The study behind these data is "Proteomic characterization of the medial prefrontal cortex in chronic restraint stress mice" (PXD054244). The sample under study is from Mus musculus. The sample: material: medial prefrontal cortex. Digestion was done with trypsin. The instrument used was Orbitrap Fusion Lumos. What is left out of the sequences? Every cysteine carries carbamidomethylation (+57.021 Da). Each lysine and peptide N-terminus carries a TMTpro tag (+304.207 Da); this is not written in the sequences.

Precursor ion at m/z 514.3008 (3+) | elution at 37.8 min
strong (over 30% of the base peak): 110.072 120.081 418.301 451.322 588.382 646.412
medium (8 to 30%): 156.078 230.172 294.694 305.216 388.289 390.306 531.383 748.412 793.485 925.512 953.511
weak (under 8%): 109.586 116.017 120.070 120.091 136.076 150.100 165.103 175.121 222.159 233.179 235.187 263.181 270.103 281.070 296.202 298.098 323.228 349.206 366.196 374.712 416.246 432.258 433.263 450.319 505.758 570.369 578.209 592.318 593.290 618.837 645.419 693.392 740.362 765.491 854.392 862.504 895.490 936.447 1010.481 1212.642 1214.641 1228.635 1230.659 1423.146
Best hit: LIDFCHK 0.99
PTMs: only the fixed ones | Cleavages seen: 6 of 6 | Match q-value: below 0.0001 | Precursor neutral mass: 1539.881 Da
Labelled peaks: 451.322 is y1, 588.382 is y2, 294.694 is y2++, 748.412 is y3, 374.712 is y3++, 895.490 is y4, 505.758 is y5++, 418.301 is b1, 531.383 is b2, 646.412 is b3, 793.485 is b4, 953.511 is b5, 570.369 is y2-H2O, 366.196 is y3-NH3++, 390.306 is a1, 765.491 is a4, 925.512 is a5, 270.103 is internal CH-CO, 298.098 is internal CH, 110.072 is Imm-H, 120.081 is Imm-F, 305.216 is cleaved tag